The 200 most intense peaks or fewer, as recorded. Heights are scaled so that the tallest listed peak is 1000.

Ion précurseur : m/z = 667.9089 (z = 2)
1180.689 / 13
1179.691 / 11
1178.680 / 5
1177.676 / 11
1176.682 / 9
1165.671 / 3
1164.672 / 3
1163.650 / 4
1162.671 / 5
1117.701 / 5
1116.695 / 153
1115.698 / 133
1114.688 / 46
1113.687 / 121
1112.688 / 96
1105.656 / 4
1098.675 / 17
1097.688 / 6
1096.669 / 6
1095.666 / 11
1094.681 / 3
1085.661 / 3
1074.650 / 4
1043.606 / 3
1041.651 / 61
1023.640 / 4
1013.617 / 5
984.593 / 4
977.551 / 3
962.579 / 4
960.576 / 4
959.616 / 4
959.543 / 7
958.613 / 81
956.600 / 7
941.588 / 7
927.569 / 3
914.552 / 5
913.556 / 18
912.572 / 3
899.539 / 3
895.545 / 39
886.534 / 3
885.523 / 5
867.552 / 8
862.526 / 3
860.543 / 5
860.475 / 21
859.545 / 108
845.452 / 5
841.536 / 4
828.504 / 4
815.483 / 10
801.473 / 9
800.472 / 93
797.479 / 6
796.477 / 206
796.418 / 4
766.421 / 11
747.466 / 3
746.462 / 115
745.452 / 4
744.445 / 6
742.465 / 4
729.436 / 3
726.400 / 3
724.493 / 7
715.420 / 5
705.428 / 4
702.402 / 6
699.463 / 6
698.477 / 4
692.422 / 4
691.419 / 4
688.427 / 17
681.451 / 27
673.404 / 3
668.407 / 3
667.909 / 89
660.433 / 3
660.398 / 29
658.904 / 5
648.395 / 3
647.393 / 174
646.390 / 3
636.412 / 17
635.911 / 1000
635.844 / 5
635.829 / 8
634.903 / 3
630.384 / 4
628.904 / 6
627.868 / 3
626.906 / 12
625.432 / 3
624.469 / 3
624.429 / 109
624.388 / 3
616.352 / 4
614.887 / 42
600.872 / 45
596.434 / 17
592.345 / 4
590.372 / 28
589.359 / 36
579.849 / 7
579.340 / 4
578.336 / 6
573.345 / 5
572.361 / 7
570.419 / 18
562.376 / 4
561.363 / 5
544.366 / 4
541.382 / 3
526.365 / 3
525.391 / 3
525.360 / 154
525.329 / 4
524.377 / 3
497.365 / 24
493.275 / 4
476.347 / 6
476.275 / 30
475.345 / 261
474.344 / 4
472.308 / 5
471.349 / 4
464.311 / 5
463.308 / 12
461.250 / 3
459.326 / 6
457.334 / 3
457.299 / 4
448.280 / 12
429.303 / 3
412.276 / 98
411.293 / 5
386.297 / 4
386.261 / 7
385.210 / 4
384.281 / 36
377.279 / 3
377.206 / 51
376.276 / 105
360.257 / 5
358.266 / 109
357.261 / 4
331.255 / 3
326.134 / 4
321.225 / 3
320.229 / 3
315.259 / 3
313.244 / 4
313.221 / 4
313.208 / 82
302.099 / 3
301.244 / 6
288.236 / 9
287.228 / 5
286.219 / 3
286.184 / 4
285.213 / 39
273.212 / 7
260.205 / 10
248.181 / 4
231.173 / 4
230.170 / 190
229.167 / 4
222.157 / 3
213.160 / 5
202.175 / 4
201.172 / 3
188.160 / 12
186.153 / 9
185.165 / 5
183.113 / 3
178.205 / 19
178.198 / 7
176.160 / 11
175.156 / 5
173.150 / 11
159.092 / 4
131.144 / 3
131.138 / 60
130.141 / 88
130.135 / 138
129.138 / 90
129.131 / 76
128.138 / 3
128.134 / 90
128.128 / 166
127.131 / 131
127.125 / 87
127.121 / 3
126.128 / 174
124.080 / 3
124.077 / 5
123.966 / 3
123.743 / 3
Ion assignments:
635.91 → p-CH4SO++
475.35 → y2+
796.48 → b6-CH4SO+
230.17 → intact tag
126.13 → reporter ion
647.39 → y4+
128.13 → reporter ion
525.36 → b3-CH4SO+
130.14 → reporter ion
127.13 → reporter ion
746.46 → y5+
624.43 → b4-CH4SO+
358.27 → y1-H2O+
859.55 → y6+
376.28 → y1+
412.28 → b2-CH4SO+
129.14 → reporter ion
128.13 → reporter ion
667.91 → p++
130.14 → reporter ion
127.13 → reporter ion
958.61 → y7+
129.13 → reporter ion
131.14 → reporter ion
377.21 → b1+
895.55 → b7-CH4SO+
589.36 → b3+
476.28 → b2+
590.37 → y3+
681.45 → b5-CH4SO+
860.48 → b6+
688.43 → b4+
636.41 → p-CH4SO++ isotope
448.28 → a2+
572.36 → y3-H2O+
941.59 → y7-NH3+
959.54 → b7+
797.48 → b6-CH4SO+ isotope
476.35 → y2+ isotope
561.36 → a3+
860.54 → y6+ isotope
658.90 → p-H2O++
573.35 → y3-NH3+
231.17 → intact tag isotope
841.54 → y6-H2O+
959.62 → y7+ isotope
385.21 → internal LVGD
526.37 → b3-CH4SO+ isotope
648.40 → y4+ isotope
625.43 → b4-CH4SO+ isotope
747.47 → y5+ isotope
127.12 → reporter ion
377.28 → y1+ isotope
128.14 → reporter ion
729.44 → y5-NH3+
131.14 → reporter ion
660.43 → a4+
668.41 → p++ isotope
457.33 → y2-H2O+
Match: [+229.1629]-M[+15.9949]VLVGDVK[+229.1629] (0.99)
Modified residues: a TMT 6/10/11-plex tag on the N-terminus, oxidation on M1 and a TMT 6/10/11-plex tag on K8
Theoretical neutral mass: 1333.8045 Da
Mass error: -0.9 ppm
Explained intensity: 72%
Cleavages seen: 7 of 7
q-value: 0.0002
Order taken from the database: none

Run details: Material from Mus musculus was analysed. Conditions of this sample: run type: fraction series; material: liver; genotype: Hlcs floxed; time: 24 h fasted; tmt mix: eGFP-injected control and iCre-injected Hlcs liver knockout; fraction: 6. The peptides come from proteins digested with trypsin. Which instrument and fragmentation? Orbitrap Fusion Lumos and HCD.